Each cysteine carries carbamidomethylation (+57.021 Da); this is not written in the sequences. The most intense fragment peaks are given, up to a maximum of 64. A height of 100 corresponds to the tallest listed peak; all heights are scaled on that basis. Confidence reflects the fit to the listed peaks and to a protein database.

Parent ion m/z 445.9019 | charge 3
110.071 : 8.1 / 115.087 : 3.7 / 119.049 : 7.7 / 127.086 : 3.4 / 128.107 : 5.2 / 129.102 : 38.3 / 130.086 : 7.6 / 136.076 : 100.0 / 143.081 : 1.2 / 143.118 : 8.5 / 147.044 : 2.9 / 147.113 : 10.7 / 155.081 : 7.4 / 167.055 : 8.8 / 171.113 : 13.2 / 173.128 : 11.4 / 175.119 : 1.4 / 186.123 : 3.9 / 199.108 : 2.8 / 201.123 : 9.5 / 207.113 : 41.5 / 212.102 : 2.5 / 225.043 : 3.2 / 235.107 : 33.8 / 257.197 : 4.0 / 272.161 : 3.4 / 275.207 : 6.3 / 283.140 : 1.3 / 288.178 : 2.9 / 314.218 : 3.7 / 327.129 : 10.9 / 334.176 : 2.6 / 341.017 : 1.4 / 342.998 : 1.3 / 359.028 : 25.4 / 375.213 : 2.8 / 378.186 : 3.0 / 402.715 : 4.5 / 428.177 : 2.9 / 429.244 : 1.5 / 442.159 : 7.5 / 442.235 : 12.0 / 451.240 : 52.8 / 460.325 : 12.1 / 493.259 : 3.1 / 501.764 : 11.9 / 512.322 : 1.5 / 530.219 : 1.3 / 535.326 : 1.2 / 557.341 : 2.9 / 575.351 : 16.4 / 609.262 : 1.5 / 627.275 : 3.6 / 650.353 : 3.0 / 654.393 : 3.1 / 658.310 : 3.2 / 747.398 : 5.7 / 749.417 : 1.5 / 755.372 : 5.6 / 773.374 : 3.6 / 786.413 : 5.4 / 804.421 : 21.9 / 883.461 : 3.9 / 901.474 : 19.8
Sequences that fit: {"YAVTPGGDDGKKK": "99%"}
Chemical formula: C58H94N16O20
Calculated mass: 1334.6830 Da
Mass error: +0.6 ppm
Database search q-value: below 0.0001
Measured neutral mass: 1334.684 Da
Residues whose order the peaks leave open: Y1-A2, G7-D8, G10-K11
Labelled peaks: y1 +K (147.11), y2 +K (275.21), y4 +GK (460.33), y5 +D (575.35), y5(2+) (288.18), y7 +GD (747.40), y8 +G (804.42), y8(2+) (402.72), y9 +P (901.47), y9(2+) (451.24), y10(2+) +T (501.76), b2 +YA (235.11), b3 +V (334.18), y1-H2O (129.10), y1-NH3 (130.09), y2-H2O (257.20), y5-H2O (557.34), y8-H2O (786.41), y9-H2O (883.46), y9-H2O(2+) (442.24), a2 (207.11), int(PG-CO) (127.09), int(AV-CO) (143.12), int(PG) (155.08), int(AV) (171.11), int(VT-CO) (173.13), int(GK) (186.12), int(TP) (199.11), int(VT) (201.12), int(PGG) (212.10), int(AVT) (272.16), int(GKK) (314.22), int(PGGD) (327.13), int(DGKK) (429.24), int(PGGDD) (442.16), imm. Y (136.08)

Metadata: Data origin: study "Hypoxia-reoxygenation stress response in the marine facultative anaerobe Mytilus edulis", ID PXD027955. The sample under study is from Mytilus edulis. Recorded for this sample: material: digestive gland mitochondria; extract: phosphoprotein enrichment; treatment: hypoxia-reoxygenation (10 min anoxia, 15 min reoxygenation). The enzyme used for digestion was trypsin. Mass spectrometer used: Q Exactive.